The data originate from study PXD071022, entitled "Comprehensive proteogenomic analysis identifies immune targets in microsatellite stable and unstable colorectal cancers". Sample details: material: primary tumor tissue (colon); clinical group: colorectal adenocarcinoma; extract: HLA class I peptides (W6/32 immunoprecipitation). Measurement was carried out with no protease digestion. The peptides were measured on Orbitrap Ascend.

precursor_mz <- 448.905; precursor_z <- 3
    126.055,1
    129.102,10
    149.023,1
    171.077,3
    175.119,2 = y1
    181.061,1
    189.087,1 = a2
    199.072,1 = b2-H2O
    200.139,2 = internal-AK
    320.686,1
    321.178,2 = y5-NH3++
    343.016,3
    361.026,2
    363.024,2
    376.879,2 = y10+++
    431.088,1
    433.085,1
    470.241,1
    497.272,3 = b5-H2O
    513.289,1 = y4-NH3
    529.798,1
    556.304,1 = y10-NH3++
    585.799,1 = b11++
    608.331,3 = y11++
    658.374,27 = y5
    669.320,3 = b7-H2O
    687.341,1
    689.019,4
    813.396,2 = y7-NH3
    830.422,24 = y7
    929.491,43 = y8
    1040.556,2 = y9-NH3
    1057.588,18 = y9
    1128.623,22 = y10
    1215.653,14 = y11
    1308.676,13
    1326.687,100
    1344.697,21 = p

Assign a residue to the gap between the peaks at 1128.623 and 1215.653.
Gap of 87.030 observed, consistent with residue mass 87.032 for serine (S).

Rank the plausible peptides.
1. ESAKVGDQAQRR [high]